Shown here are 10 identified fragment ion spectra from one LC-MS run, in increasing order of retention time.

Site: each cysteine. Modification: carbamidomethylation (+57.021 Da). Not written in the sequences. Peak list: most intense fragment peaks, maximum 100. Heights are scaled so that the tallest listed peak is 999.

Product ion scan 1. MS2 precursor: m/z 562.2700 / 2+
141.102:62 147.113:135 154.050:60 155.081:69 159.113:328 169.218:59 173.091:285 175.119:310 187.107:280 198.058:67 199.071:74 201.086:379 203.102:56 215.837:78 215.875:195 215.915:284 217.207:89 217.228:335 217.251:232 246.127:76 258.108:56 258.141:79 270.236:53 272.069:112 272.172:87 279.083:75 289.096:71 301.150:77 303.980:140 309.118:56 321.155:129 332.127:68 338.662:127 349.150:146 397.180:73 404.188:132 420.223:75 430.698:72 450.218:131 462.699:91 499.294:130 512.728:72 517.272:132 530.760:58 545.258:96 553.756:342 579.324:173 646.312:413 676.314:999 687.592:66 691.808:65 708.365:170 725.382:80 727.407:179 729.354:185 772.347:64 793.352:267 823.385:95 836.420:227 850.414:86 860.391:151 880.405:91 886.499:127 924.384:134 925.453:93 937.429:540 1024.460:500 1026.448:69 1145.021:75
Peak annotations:
147.11,y1
159.11,a2
187.11,b2
301.15,b4
338.66,y6(2+)
349.15,SGGF internal
450.22,y4
512.73,y10(2+)
553.76,prec-NH3(2+)
676.31,y6
823.39,y7
880.41,y8
937.43,y9
1024.46,y10
Likeliest peptide: VSGGFPEESSK 0.99
Modifications: none | Chemical formula: C48H74N12O19 | Matched intensity: 35% | Bonds covered: 7 of 10 | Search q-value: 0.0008 | Protein match: Syntaxin-7 (STX7, Q3ZBT5) | Order not fixed by the main ion series: P6-E7, E8-S10
Looks chimeric with: AEMM(ox)ELNDR [z=2] - y1 175.12, b2 201.09, b3 332.13, y3 404.19, y4 517.27, y5 646.31, y6 793.35

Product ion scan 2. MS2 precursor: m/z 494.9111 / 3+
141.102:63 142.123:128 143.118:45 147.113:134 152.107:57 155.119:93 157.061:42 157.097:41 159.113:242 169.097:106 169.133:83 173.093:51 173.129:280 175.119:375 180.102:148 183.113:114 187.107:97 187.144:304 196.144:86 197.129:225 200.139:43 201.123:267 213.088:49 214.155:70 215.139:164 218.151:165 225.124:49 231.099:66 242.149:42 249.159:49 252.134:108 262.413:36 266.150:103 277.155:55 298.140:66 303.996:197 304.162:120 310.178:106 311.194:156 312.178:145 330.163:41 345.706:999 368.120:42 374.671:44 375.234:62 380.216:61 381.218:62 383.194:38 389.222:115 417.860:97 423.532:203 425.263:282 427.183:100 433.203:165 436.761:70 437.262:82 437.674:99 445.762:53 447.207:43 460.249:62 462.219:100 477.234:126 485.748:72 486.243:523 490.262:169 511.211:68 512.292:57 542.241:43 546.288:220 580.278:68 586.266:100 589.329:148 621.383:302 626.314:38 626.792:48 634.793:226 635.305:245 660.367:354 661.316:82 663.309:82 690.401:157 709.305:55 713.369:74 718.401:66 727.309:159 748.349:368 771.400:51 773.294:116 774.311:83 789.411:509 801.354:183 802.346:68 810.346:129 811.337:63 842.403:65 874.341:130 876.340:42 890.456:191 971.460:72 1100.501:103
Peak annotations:
175.12,y1
187.14,a2
197.13,b2-H2O
215.14,b2
312.18,y2
423.53,y11(3+)
425.26,y3
477.23,y8-H2O(2+)
512.29,y4
542.24,y9-NH3(2+)
586.27,y10(2+)
634.79,y11(2+)
713.37,y6
842.40,y7
971.46,y8
1100.50,y9
Likeliest peptide: LTPAEEESNSLHR 0.99
Modifications: none | Chemical formula: C61H99N19O24 | Matched intensity: 19% | Bonds covered: 10 of 12 | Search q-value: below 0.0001 | Protein match: Metaxin (MTX3, A0AAA9RVH2) | Order not fixed by the main ion series: L1-T2, S8-N9
Looks chimeric with: VTEAVDVTR [z=2] - b2 201.12, b3 330.16, y3 375.23, y4 490.26, y5 589.33, y6 660.37, y7 789.41, y8 890.46

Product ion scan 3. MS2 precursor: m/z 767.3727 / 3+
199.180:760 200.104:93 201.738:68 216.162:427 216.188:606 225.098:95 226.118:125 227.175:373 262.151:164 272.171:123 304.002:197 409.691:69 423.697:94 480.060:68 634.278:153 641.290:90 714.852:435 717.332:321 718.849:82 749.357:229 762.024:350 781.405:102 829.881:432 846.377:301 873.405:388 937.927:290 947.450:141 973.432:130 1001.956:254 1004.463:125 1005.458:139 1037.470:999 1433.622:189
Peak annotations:
199.18,a2
200.10,AGA internal
226.12,PQ internal
227.18,b2
717.33,y14(2+)
829.88,y16(2+)
873.41,y17(2+)
937.93,y18(2+)
947.45,y8
973.43,y19(2+)
1001.96,y20(2+)
1037.47,y21(2+)
1433.62,y14
Likeliest peptide: LIAGAESPQPASGSSPSEEDRSK 0.90
Modifications: none | Chemical formula: C94H154N28O39 | Matched intensity: 53% | Bonds covered: 8 of 22 | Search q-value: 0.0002 | Protein match: Protein kinase C epsilon type (PRKCE, F1MDC9) | Order not fixed by the main ion series: P8-Q9, P10-S15, P16-K23

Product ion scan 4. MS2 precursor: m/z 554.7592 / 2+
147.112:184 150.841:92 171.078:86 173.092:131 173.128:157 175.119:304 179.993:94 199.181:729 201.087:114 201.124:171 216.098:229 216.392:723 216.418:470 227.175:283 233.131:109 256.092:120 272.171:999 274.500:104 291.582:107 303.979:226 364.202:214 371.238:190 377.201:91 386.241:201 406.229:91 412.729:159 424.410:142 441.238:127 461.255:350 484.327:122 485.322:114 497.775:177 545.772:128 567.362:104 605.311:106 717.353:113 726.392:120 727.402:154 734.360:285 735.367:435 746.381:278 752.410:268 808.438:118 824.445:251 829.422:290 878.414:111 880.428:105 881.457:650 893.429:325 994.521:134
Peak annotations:
175.12,y1
216.10,b2
272.17,y2
371.24,y3
484.33,y4
567.36,y5-CH4SO
746.38,y6
829.42,y7-CH4SO
893.43,y7
Likeliest peptide: SQM(ox)DM(ox)LVPR 0.99
Modifications: oxidation on M3 and oxidation on M5 | Chemical formula: C44H77N13O16S2 | Matched intensity: 25% | Bonds covered: 6 of 8 | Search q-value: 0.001 | Protein match: Mitofusin 2 (MFN2, A0AAF6DM48) | Order not fixed by the main ion series: S1-Q2, D4-M5

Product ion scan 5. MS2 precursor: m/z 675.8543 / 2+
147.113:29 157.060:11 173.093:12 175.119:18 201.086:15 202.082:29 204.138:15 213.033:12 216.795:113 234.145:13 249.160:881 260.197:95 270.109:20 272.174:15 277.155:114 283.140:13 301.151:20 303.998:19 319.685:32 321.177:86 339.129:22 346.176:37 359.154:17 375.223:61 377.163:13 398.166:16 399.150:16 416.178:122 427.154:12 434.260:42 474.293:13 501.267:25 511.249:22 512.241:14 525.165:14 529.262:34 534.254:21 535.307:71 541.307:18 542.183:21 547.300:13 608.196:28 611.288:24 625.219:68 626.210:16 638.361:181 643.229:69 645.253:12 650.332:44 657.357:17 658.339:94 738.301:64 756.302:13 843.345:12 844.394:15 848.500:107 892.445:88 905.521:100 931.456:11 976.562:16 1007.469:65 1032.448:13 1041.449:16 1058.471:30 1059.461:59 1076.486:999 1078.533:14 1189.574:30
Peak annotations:
173.09,a2
175.12,y1
201.09,b2
270.11,b3-H2O
541.31,y5
638.36,y6
848.50,y8
905.52,y9
976.56,y10
Likeliest peptide: EASSAGPLPPPTAR 0.90
Modifications: none | Chemical formula: C58H95N17O20 | Matched intensity: 11% | Bonds covered: 7 of 13 | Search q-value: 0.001 | Protein match: Hepatic and glial cell adhesion molecule (HEPACAM, A0A452DJ24) | Order not fixed by the main ion series: E1-A2, P7-L8, P10-A13

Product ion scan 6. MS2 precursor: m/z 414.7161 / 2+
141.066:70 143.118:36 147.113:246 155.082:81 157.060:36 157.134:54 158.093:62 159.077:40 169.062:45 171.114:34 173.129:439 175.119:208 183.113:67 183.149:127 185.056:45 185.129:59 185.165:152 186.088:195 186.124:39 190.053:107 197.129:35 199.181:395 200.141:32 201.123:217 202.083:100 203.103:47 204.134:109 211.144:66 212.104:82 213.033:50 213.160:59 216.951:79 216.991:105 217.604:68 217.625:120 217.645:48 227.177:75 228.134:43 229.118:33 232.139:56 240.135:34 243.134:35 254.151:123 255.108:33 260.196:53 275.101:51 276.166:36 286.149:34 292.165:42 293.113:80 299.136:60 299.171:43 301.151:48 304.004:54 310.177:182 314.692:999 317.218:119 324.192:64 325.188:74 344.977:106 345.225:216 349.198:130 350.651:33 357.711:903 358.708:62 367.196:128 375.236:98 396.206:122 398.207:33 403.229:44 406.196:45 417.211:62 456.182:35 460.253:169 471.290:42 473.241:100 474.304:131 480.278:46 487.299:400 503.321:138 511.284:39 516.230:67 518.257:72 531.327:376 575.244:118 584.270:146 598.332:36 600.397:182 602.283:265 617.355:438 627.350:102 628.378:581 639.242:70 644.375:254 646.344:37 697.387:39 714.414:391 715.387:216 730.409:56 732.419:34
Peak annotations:
147.11,y1
185.06,b2-NH3
202.08,b2
292.17,y2-H2O
310.18,y2
367.20,y3
406.20,prec-NH3(2+)
480.28,y4
627.35,y5
Likeliest peptide: SNFIGYK 0.90
Modifications: none | Chemical formula: C39H57N9O11 | Matched intensity: 7% | Bonds covered: 5 of 6 | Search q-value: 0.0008 | Protein match: Complement component 5 (C5, A0A0F6QMJ3) | Order not fixed by the main ion series: S1-N2

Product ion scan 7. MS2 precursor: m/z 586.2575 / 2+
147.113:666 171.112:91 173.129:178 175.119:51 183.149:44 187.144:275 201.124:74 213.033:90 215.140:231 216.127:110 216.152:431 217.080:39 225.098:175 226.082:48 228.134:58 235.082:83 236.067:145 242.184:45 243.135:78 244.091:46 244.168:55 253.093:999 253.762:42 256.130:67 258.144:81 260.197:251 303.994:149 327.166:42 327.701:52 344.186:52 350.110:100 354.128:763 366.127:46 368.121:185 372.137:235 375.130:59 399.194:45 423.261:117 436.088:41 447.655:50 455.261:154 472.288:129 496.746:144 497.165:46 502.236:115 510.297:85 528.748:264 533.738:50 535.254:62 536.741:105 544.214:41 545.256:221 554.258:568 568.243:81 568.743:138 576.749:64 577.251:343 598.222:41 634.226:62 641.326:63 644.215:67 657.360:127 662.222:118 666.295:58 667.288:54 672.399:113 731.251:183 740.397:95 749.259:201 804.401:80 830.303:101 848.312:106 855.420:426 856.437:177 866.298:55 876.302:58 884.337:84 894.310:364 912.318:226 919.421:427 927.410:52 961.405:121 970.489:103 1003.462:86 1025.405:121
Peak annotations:
147.11,y1
225.10,a2
235.08,b2-H2O
242.18,y2-H2O
253.09,b2
260.20,y2
350.11,b3-H2O
366.13,b6-H2O(2+)
368.12,b3
375.13,b6(2+)
423.26,y3
447.66,b7-H2O(2+)
496.75,y8-CH4SO(2+)
510.30,y4
528.75,y8(2+)
554.26,prec-CH4SO(2+)
577.25,prec-H2O(2+)
598.22,b5-CH4SO
634.23,a5
644.22,b5-H2O
657.36,y5
662.22,b5
731.25,b6-H2O
740.40,y6-CH4SO
749.26,b6
804.40,y6
855.42,y7-CH4SO
894.31,b7-H2O
912.32,b7
919.42,y7
961.41,b8-CH4SO
1025.41,b8
Likeliest peptide: DHDM(ox)FSYIK 0.99
Modifications: oxidation on M4 | Chemical formula: C52H74N12O17S | Matched intensity: 54% | Bonds covered: 8 of 8 | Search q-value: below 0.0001 | Protein match: NADH dehydrogenase [ubiquinone] 1 subunit C2 (NDUFC2, Q02827) | Order not fixed by the main ion series: none

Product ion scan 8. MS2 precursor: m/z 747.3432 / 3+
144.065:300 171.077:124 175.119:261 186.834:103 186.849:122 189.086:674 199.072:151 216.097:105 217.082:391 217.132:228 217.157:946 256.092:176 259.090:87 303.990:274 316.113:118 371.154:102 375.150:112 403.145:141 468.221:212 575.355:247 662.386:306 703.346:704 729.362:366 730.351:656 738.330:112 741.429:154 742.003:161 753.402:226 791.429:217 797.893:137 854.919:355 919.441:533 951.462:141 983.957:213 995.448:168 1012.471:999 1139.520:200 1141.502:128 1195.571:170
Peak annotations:
189.09,a2
199.07,b2-H2O
217.08,b2
256.09,b3-H2O
259.09,EE internal
316.11,GEE internal
375.15,a4
403.15,b4
575.36,y5
662.39,y6
791.43,y7
797.89,y14(2+)
854.92,y15(2+)
919.44,y16(2+)
951.46,y8
983.96,y17(2+)
1012.47,y18(2+)
Likeliest peptide: DTGEENARVETSCESPFLAK 0.99
Modifications: only the fixed ones | Chemical formula: C92H146N26O37S | Matched intensity: 46% | Bonds covered: 9 of 19 | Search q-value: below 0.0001 | Protein match: Microtubule-associated protein (MAP2, F1MEW3) | Order not fixed by the main ion series: D1-T2, A7-S12, P16-K20

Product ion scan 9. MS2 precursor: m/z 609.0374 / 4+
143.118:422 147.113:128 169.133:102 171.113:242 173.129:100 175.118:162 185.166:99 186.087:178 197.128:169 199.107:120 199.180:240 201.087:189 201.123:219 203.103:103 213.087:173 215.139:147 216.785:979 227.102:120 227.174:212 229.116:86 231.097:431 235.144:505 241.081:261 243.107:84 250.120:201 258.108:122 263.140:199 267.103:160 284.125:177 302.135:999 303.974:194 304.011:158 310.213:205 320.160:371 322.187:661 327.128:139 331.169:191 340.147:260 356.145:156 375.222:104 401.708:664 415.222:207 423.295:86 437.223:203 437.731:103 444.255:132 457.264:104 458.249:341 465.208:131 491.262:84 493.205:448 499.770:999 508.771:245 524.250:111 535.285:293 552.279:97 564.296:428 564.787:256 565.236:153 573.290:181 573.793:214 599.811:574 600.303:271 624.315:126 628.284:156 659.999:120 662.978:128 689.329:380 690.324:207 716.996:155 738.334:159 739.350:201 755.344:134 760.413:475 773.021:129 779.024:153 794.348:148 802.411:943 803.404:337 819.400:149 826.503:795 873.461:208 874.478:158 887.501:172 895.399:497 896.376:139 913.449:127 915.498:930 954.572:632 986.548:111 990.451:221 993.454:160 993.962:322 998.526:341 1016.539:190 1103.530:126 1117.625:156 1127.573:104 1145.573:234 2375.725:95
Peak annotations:
143.12,a2
171.11,b2
175.12,y1
322.19,y2
437.22,y3
717.00,y17(3+)
794.35,y6
819.40,y13(2+)
895.40,y7
913.45,y15(2+)
990.45,y8-H2O
993.45,y16(2+)
993.96,y16(2+) 13C
Likeliest peptide: VANYCSTHLLEHITNNEDFR 0.90
Modifications: only the fixed ones | Chemical formula: C104H157N31O35S | Matched intensity: 13% | Bonds covered: 10 of 19 | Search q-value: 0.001 | Protein match: Protein phosphatase 1B (PPM1B, O62830) | Order not fixed by the main ion series: V1-A2, S6-T7, H8-I13, N15-E17

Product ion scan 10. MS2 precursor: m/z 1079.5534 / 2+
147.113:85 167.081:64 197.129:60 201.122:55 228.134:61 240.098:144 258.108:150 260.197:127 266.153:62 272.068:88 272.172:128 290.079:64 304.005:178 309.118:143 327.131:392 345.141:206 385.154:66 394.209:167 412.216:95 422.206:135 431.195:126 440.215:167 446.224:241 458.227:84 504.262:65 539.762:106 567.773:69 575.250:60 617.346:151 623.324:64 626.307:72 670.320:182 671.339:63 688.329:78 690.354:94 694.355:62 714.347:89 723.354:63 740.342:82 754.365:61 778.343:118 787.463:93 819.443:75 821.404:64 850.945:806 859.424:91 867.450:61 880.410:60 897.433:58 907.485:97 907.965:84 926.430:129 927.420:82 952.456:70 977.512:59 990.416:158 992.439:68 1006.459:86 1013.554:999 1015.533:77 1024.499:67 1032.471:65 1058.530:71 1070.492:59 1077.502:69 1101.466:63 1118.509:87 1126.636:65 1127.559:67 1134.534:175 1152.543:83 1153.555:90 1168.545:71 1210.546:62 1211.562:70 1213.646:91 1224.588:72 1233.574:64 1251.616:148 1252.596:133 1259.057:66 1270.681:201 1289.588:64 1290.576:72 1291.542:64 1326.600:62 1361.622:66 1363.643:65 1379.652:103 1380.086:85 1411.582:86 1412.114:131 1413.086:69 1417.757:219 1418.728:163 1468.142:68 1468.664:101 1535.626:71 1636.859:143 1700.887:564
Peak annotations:
147.11,y1
201.12,SL internal
240.10,b2-H2O
258.11,b2
260.20,y2
327.13,b3-H2O
345.14,b3
431.20,PSVM(ox) internal
440.22,b4-H2O
458.23,b4
504.26,y4
575.25,PSVM(ox)GS internal
617.35,y5
723.35,b7-H2O
787.46,y7
850.95,y16(2+)
907.49,y17(2+)
927.42,b9-H2O
1013.55,y9
1032.47,b10
1126.64,y10
1127.56,b11-H2O
1213.65,y11
1224.59,b12-H2O
1270.68,y12
1700.89,y16
Likeliest peptide: EQSLPSVM(ox)GSIPEGILEDIK 0.99
Modifications: oxidation on M8 | Chemical formula: C93H156N22O34S | Matched intensity: 43% | Bonds covered: 12 of 19 | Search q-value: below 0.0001 | Protein match: Actin-related protein 10 (ACTR10, Q3ZBD2) | Order not fixed by the main ion series: E1-Q2, P5-M8, P12-E13, G14-I15, E17-D18

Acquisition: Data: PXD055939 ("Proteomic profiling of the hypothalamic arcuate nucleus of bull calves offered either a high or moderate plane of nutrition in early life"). Sample source (organism): Bos taurus. Proteins were proteolysed with trypsin. Which instrument and fragmentation? Q Exactive HF and HCD.